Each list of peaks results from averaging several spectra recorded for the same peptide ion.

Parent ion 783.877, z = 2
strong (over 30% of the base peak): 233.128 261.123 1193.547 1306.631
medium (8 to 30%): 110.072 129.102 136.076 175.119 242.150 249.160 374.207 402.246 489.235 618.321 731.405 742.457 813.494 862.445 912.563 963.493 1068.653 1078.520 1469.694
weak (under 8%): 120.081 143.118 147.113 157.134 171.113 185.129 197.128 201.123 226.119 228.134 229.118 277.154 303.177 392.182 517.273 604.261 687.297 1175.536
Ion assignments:
m/z 175.119: y1 +R
m/z 303.177: y2 +Q
m/z 402.246: y3 +V
m/z 517.273: y4 +D
m/z 618.321: y5 +T
m/z 731.405: y6 +L
m/z 862.445: y7 +M
m/z 963.493: y8 +T
m/z 1078.520: y9 +D
m/z 1193.547: y10 +D
m/z 1306.631: y11 +I
m/z 1469.694: y12 +Y
m/z 261.123: b2 +PY
m/z 374.207: b3 +I
m/z 489.235: b4 +D
m/z 604.261: b5 +D
m/z 1175.536: y10-H2O
m/z 687.297: b6-H2O
m/z 233.128: a2
m/z 201.123: internal ID-CO
m/z 228.134: internal VQ
m/z 229.118: internal ID
m/z 249.160: internal YI-CO
m/z 277.154: internal YI
m/z 392.182: internal YID
m/z 136.076: Imm-Y
Proposed peptide: PYIDDTMLTDVQR, 99%
PTMs: none; Matched intensity: 82%; Bond coverage: 12 of 12; Source protein: Threonylcarbamoyl-AMP synthase (tsaC, P45748); Protein positions: 70-82; Residues the ladder does not order: none

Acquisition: The sample analysed here came from Escherichia coli. Fragment ions were generated by HCD.